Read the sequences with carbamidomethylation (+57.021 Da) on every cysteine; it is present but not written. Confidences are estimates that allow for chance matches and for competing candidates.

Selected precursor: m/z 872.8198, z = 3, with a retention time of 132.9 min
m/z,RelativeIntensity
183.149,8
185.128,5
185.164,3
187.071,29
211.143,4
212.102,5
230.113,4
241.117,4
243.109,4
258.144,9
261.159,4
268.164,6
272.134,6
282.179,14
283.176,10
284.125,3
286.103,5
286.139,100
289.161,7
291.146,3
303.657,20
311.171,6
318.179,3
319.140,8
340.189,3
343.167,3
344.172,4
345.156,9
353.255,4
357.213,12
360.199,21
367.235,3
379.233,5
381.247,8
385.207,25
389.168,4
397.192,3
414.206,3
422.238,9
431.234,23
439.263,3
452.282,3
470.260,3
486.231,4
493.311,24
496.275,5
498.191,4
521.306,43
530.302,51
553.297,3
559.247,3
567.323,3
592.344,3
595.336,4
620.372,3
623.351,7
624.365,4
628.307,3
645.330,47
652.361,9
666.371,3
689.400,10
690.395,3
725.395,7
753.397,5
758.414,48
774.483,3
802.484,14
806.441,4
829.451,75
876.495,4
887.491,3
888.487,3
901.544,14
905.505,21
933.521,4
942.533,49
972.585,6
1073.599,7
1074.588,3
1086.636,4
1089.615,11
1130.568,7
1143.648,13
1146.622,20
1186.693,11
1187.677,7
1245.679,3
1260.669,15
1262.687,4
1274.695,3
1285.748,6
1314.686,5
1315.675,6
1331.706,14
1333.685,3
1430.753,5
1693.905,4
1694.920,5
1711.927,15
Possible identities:
  GEVVPLGPGVPALVANGFLALDVAANR: 99%
Molecular formula: C119H194N32O34
Calculated mass: 2615.4435 Da
Precursor mass error: -2.3 ppm
Matched intensity: 73%
Bond coverage: 21 of 26
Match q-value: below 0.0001
Organism: Homo sapiens
Order not shown by the fragments: G1-E2, P5-L6, P8-G9, P11-A12, N26-R27
Ions assigned: 286.139 is b3, 829.451 is y8, 530.302 is y5, 942.533 is y9, 758.414 is y7, 645.330 is y6, 521.306 is internal PLGPGV, 187.071 is b2, 385.207 is b4, 431.234 is y4, 360.199 is y3, 905.505 is b10, 1146.622 is y11, 1260.669 is y12, 1711.927 is y17, 1331.706 is y13, 282.179 is internal PAL, 357.213 is a4, 1089.615 is y10, 1186.693 is b13, 258.144 is a3, 652.361 is b7, 422.238 is internal PLGPG, 183.149 is internal PL-CO, 319.140 is internal NGF, 381.247 is internal VPAL, 289.161 is y2, 1073.599 is b12, 1285.748 is b14, 268.164 is internal PLG, 311.171 is internal GPGV, 272.134 is y2-NH3, 1694.920 is y17-NH3, 212.102 is internal GPG, 1314.686 is y13-NH3, 185.128 is internal AL, 211.143 is internal PL, 595.336 is b6, 243.109 is internal ANG, 261.159 is internal FL, 806.441 is b9, 318.179 is internal GFL, 343.167 is y3-NH3, 452.282 is internal PALVA, 367.235 is internal VPLG, 628.307 is y6-NH3, 888.487 is b10-H2O isotope, 887.491 is b10-H2O, 414.206 is y4-NH3

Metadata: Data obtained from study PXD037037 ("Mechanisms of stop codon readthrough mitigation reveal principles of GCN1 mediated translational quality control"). Organisms in this study: Caenorhabditis elegans and Homo sapiens. Protein digestion was performed with trypsin. The fragmentation method was HCD, and the measurements were made on Q Exactive HF.